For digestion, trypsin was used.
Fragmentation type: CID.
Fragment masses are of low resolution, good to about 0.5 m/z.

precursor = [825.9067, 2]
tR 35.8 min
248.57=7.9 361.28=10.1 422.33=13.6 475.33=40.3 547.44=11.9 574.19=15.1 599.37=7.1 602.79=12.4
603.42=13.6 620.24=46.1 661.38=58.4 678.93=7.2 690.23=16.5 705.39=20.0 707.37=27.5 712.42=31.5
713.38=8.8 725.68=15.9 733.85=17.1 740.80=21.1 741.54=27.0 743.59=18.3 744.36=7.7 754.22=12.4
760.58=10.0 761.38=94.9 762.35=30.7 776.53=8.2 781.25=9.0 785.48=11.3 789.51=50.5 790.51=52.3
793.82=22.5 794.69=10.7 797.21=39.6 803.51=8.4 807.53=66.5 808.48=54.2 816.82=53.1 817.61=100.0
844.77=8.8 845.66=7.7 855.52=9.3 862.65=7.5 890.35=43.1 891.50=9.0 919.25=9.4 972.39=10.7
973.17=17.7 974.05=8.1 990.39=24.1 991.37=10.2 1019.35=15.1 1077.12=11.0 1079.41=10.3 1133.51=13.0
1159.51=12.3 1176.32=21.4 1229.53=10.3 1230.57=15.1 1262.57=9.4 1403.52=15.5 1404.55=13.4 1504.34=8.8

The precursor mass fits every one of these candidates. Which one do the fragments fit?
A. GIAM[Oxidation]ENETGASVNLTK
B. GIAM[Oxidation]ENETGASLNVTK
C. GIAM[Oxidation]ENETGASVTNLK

Answer A: GIAM[Oxidation]ENETGASVNLTK. b and y ions matched to peaks: 21 for A, 18 for B and 18 for C.

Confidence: high, 99%
Fragment assignments:
761.38  b7+
661.38  y6+
816.82  precursor-H2O++
789.51  y8+
890.35  y9+
475.33  y4+
797.21  y15++
762.35  b7+ iso1
990.39  b10+
1176.32  b12+
740.80  y14++
705.39  y13++
1403.52  b14+
574.19  y5+
1019.35  y10+
1404.55  b14+ iso1
1133.51  y11+
1159.51  b12-NH3+
972.39  b10-H2O+
991.37  b10+ iso1
361.28  y3+
919.25  b9+
1262.57  y12+
891.50  y9+ iso1
862.65  b8+